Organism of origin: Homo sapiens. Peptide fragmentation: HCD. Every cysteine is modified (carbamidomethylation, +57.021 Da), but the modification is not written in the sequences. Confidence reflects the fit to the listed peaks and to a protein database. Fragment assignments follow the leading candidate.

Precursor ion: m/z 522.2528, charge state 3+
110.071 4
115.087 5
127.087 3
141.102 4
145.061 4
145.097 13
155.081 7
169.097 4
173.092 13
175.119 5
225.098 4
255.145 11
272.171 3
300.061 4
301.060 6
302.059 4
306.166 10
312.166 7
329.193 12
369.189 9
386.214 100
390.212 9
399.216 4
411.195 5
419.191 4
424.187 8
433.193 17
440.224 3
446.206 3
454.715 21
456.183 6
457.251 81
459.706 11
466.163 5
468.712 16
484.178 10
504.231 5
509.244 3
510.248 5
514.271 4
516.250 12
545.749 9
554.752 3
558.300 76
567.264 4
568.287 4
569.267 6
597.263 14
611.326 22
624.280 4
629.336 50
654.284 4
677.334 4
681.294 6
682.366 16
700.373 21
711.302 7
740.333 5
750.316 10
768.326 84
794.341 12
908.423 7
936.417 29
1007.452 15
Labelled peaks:
y1 175.119
y2 272.171
y3 329.193
y4 386.214
y5 457.251
y6 558.300
y7 629.336
y8 700.373
y9++ 399.216
b2 145.061
b5 484.178
b6 597.263
b7 654.284
b8 711.302
b9 768.326
b10++ 433.193
b11 936.417
b11++ 468.712
b12 1007.452
b12++ 504.231
b13++ 554.752
y2-NH3 255.145
y3-NH3 312.166
y4-NH3 369.189
y5-NH3 440.224
y7-H2O 611.326
y7-H2O++ 306.166
y8-H2O 682.366
y9-H2O++ 390.212
b5-H2O 466.163
b9-H2O 750.316
b10-H2O++ 424.187
b11-H2O++ 459.706
b13-H2O++ 545.749
a5 456.183
a6 569.267
a9 740.333
a11 908.423
precursor-H2O+++ 516.250
internal GP-CO 127.087
internal PA-CO 141.102
internal AT-CO 145.097
internal GP 155.081
internal PA 169.097
internal AT 173.092
internal SH 225.098
immonium H 110.071
Candidate sequences:
#1 SGDSHLGGGPAATAGGPR | 0.99
Mods: none
Calculated monoisotopic mass: 1563.7390 Da
Mass error: -1.5 ppm
Residues the ladder does not order: S1-G2, D3-H5